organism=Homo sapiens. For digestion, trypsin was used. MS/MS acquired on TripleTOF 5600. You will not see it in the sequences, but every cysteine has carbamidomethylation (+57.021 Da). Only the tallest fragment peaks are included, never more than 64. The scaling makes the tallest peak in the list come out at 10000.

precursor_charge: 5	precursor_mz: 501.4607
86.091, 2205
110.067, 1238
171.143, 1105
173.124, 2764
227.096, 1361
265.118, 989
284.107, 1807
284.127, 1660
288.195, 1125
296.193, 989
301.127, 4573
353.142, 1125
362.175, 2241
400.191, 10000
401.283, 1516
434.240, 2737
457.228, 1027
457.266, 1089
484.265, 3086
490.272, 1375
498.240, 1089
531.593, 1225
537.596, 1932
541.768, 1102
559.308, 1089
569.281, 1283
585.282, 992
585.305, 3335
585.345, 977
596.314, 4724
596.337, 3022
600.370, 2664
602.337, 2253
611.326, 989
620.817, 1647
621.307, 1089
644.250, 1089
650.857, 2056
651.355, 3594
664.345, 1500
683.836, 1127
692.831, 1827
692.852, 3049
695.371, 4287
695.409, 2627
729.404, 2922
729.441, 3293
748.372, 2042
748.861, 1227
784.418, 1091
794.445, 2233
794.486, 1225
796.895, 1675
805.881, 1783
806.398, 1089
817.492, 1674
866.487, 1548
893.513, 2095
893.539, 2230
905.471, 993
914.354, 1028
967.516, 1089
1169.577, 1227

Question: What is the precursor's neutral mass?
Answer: It is 2502.267 Da, since (m/z − 1.00728) × 5 gives that value.

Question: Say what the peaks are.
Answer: 288.195 (y2 +LR); 401.283 (y3 +I); 600.370 (y5 +QA); 866.487 (y7 +HE); 967.516 (y8 +T); 484.265 (y8^2+); 541.768 (y9^2+ +D); 1169.577 (y10 +S); 585.305 (y10^2+); 620.817 (y11^2+ +A); 664.345 (y12^2+ +S); 692.852 (y13^2+ +G); 805.881 (y15^2+ +PE); 537.596 (y15^3+); 301.127 (b2 +YH); 400.191 (b3 +V); 596.314 (b5 +PV); 695.371 (b6 +V); 794.445 (b7 +V); 893.513 (b8 +V); 683.836 (y13-H2O^2+); 748.372 (y14-H2O^2+); 748.861 (y14-NH3^2+); 796.895 (y15-H2O^2+); 296.193 (int. VPV); 110.067 (imm H)

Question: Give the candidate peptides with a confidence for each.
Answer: {"YHVPVVVVPEGSASDTHEQAILR": 0.99}

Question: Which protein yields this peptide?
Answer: Dolichyl-diphosphooligosaccharide--protein glycosyltransferase subunit 2 (RPN2, P04844), residues 267 to 289.

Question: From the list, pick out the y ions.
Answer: y2, y3, y5, y7, y8, y9, y10, y11, y12, y13 and y15.

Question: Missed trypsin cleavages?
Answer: No.

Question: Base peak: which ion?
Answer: m/z 400.191 is b3: the first 3 residues (YHV), charge 1+.